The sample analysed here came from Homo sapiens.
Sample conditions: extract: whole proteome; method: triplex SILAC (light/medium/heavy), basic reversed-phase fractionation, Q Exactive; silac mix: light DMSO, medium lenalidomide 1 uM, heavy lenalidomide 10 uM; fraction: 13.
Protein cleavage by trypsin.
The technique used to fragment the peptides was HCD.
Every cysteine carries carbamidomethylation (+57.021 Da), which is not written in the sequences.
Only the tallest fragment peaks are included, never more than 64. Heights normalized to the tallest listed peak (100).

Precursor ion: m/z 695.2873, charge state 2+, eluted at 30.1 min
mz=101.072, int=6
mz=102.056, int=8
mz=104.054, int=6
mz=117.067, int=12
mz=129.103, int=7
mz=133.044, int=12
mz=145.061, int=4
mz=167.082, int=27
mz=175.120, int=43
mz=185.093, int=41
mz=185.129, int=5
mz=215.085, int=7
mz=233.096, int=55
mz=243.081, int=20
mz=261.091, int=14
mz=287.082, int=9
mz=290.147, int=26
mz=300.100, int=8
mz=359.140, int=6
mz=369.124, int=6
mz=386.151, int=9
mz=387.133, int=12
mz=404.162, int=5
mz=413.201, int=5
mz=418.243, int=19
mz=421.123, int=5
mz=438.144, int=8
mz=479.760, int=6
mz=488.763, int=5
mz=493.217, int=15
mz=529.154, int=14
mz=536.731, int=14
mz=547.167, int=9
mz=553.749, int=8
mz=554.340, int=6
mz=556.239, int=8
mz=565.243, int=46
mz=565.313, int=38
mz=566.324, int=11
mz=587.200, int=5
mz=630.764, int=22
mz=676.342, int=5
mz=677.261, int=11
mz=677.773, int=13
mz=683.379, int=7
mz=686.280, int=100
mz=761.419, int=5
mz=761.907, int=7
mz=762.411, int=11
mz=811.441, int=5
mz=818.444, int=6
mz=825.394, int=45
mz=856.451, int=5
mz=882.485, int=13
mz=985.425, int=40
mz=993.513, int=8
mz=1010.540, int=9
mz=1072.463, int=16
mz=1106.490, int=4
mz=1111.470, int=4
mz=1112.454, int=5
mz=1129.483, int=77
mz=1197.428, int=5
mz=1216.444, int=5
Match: EMGSCMEFKDR
P(correct): 99%
Modifications: only the fixed ones; Elemental formula: C55H88N16O20S3; Intensity explained: 70%; Cleavages seen: 9 of 10; Species: Homo sapiens; Observed mass: 1388.560 Da
Peak labels: 102.06 (a1), 104.05 (imm. M), 117.07 (int. GS-CO), 133.04 (imm. C(cam)), 145.06 (int. GS), 175.12 (y1), 233.10 (a2), 243.08 (b2-H2O), 261.09 (b2), 290.15 (y2), 300.10 (b3-H2O), 387.13 (b4-H2O), 413.20 (y6++), 418.24 (y3), 421.12 (int. CME), 493.22 (y7++), 536.73 (y8++), 547.17 (b5-H2O), 556.24 (y9-H2O++), 565.24 (y9++), 565.31 (y4), 630.76 (y10++), 676.34 (y5-H2O), 686.28 (precursor-H2O++), 825.39 (y6), 985.43 (y7), 1072.46 (y8), 1111.47 (y9-H2O), 1112.45 (y9-NH3), 1129.48 (y9)